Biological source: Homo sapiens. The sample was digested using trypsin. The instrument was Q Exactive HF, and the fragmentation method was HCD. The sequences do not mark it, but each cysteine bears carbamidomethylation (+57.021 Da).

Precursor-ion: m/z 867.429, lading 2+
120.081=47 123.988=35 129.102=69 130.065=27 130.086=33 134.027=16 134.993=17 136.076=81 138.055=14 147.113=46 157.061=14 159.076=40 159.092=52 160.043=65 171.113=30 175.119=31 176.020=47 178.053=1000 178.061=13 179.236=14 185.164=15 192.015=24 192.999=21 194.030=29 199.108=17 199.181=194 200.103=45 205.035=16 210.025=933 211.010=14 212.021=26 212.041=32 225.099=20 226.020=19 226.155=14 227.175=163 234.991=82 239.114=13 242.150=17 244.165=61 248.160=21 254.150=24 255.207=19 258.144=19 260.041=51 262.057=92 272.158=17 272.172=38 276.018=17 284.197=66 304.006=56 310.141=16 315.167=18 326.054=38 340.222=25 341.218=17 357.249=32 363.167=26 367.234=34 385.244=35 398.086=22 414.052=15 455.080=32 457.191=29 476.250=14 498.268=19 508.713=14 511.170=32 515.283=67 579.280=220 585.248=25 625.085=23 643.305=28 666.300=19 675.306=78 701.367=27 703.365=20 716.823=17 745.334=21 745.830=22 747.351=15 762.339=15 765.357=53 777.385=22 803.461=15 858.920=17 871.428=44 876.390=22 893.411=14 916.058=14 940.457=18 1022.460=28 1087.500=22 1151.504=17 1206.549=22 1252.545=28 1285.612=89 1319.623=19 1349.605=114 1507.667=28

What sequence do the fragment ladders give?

The precursor sits at m/z 867.429 with charge 2+, so the neutral mass is 1732.843 Da.

y series (read from the C-terminus; start 19.018, water plus a proton):
y1 147.113: +128.095 = K
y2 248.160: +101.047 = T
y 579.280: +331.120 = a gap, not read here
y 765.357: +186.077 = W
y 893.411: +128.054 = Q
y 1022.460: +129.049 = E
y 1151.504: +129.044 = E
y 1252.545: +101.041 = T
y 1349.605: +97.060 = P
y 1507.667: +158.062 = a gap that could be A + S, or G + T
Mass difference, last y ion to MH+: 226.18 = perhaps L/I + L/I

b series, reading in from the N-terminus, initial value a proton (1.007):
b2 227.175: +226.168 = perhaps L/I + L/I
b3 284.197: +57.022 = G
b4 385.244: +101.047 = T

The steps fix <226.168>GTPTEEQW<331.120>TK, where a mass stands for residues that they leave open.

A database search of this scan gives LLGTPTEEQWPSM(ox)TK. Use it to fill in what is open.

- LL: calculated 226.168, observed 226.168
- PSM(ox): calculated 331.120, observed 331.120
The peptide's calculated mass is 1732.834 Da.

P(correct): 0.99
Labelled peaks: 147.113 y1 | 248.160 y2 | 579.280 y5 | 765.357 y6 | 893.411 y7 | 1022.460 y8 | 1151.504 y9 | 1252.545 y10 | 1349.605 y11 | 675.306 y11^2 | 1507.667 y13 | 227.175 b2 | 284.197 b3 | 385.244 b4 | 129.102 y1-18 | 130.086 y1-17 | 515.283 y5-64 | 747.351 y6-18 | 876.390 y7-17 | 1087.500 y9-64 | 1285.612 y11-64 | 643.305 y11-64^2 | 666.300 y11-18^2 | 716.823 y12-18^2 | 745.334 y13-18^2 | 745.830 y13-17^2 | 367.234 b4-18 | 199.181 a2 | 357.249 a4 | 254.150 int LGT-18 | 272.158 int LGT | 457.191 int PTEE | 585.248 int PTEEQ | 159.092 imm. W